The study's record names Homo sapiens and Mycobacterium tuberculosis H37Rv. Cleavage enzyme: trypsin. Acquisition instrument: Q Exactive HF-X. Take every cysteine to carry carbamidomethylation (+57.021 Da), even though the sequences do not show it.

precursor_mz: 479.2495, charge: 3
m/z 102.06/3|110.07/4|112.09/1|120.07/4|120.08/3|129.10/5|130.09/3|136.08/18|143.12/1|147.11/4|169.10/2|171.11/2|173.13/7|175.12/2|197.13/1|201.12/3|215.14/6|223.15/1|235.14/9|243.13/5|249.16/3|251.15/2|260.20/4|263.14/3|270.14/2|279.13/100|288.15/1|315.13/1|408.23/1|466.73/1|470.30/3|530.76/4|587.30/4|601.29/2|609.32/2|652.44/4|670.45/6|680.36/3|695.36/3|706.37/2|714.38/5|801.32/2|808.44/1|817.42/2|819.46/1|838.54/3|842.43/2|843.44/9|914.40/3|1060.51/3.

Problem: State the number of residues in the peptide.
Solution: The peptide has 13 residues.

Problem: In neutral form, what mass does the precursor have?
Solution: 1434.727 Da, the result of (m/z minus 1.00728) times 3.

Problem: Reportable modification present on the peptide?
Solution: No, none to report.

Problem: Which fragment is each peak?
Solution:
mz,ion
102.06,immonium E
110.07,immonium H
129.10,y1-H2O
130.09,y1-NH3
136.08,immonium Y
147.11,y1
235.14,a2
260.20,y2
263.14,b2
466.73,y8(2+)
530.76,y10(2+)
587.30,y11(2+)
601.29,b6-H2O
609.32,y5
680.36,y6
817.42,y7
1060.51,y10

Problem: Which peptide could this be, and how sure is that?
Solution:
* VYLGADHAGYELK 90%

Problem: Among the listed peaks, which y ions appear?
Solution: y1, y2, y5, y6, y7, y8, y10 and y11.

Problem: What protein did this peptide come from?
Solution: Ribose-5-phosphate isomerase B (rpiB, P9WKD7, Mycobacterium tuberculosis), residues 6 to 18.

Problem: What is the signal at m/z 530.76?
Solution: m/z 530.76 represents y10(2+), namely the last 10 residues (GADHAGYELK), charge 2+.